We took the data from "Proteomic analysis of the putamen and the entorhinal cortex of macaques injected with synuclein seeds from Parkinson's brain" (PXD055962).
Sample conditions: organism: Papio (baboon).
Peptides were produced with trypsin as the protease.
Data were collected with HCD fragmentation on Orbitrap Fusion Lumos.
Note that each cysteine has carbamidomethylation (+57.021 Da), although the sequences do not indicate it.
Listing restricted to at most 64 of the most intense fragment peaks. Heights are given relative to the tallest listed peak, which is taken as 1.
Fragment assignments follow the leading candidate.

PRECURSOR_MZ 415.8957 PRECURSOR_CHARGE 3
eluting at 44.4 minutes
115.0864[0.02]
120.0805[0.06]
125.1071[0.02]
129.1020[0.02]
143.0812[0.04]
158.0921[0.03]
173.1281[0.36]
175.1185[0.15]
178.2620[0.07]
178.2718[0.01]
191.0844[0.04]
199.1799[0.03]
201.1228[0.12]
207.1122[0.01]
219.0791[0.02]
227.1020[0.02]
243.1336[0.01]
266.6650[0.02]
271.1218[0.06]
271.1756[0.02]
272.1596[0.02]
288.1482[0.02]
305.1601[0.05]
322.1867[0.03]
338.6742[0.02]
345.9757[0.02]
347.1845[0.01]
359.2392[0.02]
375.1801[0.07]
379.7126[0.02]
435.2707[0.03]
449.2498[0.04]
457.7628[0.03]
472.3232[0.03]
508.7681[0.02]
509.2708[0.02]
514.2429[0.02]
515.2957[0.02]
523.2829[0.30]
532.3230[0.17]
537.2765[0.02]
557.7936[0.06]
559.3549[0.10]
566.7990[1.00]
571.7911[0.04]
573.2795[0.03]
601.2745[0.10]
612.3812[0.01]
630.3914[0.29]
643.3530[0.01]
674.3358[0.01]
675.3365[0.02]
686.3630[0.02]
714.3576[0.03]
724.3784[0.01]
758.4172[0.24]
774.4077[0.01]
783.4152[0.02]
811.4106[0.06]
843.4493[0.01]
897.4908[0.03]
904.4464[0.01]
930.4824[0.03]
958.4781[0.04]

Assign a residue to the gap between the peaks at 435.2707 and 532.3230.
For a gap of 97.0523, the match is proline (P), with residue mass 97.0528.

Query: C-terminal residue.
The residue is arginine (R).

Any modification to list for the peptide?
No reportable modification.

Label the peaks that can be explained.
566.7990: y9++
173.1281: a2
523.2829: y8++
758.4172: y6
532.3230: y4
175.1185: y1
201.1228: b2
375.1801: internal SMR
120.0805: F immonium
557.7936: y9-H2O++
811.4106: b7
305.1601: y2-NH3
191.0844: internal SM-CO
449.2498: y7-NH3++
322.1867: y2
158.0921: y1-NH3
457.7628: y7++
435.2707: y3
714.3576: b6
897.4908: y7-NH3
783.4152: a7
514.2429: internal MRPE
379.7126: y6++
288.1482: internal MR
266.6650: y4++
515.2957: y4-NH3
686.3630: a6
219.0791: internal SM
227.1020: internal PE
643.3530: y5-H2O

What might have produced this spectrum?
LSMRPEPLFR 0.99

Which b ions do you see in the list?
b2, b6 and b7.

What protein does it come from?
Microtubule associated protein 1B (MAP1B, A0A096NBM8, Papio anubis), residues 507 to 516.